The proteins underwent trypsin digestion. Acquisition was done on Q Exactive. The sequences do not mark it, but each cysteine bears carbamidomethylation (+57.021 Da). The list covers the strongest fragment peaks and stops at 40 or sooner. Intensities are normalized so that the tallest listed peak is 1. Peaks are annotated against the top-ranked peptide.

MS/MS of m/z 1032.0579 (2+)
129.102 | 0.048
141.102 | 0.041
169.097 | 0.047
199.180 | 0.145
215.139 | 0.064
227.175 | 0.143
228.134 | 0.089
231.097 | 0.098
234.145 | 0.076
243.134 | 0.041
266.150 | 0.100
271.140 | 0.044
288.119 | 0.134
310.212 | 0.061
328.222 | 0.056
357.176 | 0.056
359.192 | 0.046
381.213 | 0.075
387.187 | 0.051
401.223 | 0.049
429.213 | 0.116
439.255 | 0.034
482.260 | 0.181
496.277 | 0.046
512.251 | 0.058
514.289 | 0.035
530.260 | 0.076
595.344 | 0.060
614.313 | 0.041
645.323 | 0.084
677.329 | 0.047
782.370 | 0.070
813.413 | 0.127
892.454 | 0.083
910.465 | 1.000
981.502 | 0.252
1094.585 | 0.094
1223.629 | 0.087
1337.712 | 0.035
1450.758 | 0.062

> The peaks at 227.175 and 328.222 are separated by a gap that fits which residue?
The observed gap, 101.047, agrees with the residue mass of threonine (T), 101.048.

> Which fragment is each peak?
{"910.465": "y8", "981.502": "y9", "482.260": "y4", "199.180": "a2", "227.175": "b2", "288.119": "internal TEG", "813.413": "y7", "429.213": "internal PPAY", "266.150": "internal APP", "231.097": "internal TE", "1094.585": "y10", "228.134": "internal NL", "1223.629": "y11", "645.323": "y5", "892.454": "y8-H2O", "234.145": "y2", "530.260": "internal PPAYT", "381.213": "y3", "215.139": "internal LT", "1450.758": "y13", "310.212": "b3-H2O", "595.344": "b6-H2O", "328.222": "b3", "357.176": "internal NLE", "387.187": "internal TEGV", "129.102": "y1-H2O", "169.097": "internal AP", "677.329": "internal PPAYTF", "496.277": "b5-H2O", "271.140": "internal GVN", "243.134": "internal LE", "141.102": "internal AP-CO", "514.289": "b5", "439.255": "b4-H2O"}

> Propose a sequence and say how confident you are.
{"LLTEGVNLEIAPPAYTFSK": "99%"}

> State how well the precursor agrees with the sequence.
Since the calculated m/z is 1032.0566, the error works out to +1.3 ppm.

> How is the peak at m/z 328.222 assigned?
At m/z 328.222: b3, corresponding to the first 3 residues (LLT), charge 1+.

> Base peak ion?
The ion at m/z 910.465 is y8, corresponding to the last 8 residues (PPAYTFSK), charge 1+.